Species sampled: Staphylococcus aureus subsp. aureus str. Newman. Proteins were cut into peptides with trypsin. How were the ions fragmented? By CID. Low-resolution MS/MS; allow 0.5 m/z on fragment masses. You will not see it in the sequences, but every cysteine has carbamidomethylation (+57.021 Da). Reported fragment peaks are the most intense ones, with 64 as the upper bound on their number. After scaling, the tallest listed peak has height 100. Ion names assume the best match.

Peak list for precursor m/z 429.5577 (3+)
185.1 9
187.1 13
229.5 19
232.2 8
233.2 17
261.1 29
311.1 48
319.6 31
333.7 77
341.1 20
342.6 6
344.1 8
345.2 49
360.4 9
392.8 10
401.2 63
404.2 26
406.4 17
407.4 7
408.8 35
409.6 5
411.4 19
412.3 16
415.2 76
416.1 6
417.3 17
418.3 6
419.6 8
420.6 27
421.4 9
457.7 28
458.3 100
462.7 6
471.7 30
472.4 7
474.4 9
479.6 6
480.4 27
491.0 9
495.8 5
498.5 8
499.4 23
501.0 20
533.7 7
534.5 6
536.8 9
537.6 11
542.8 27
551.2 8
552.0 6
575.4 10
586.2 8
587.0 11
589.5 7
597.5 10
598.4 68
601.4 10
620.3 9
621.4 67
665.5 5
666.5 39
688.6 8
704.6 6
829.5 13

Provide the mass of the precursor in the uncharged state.
1285.651 Da. Working: subtract the proton mass 1.00728 from the m/z, then multiply by 3.

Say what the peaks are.
* 185.1 = y1
* 311.1 = y4++
* 333.7 = b5++
* 345.2 = y2
* 404.2 = y5++
* 415.2 = b6++
* 458.3 = y3
* 480.4 = b4
* 621.4 = y4
* 666.5 = b5
* 829.5 = b6

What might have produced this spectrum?
AR[+10.0083]EIWYLCR[+10.0083]
Certainty: 99%
Next best: none close

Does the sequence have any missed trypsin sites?
There are none.

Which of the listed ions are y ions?
y1, y2, y3, y4 and y5.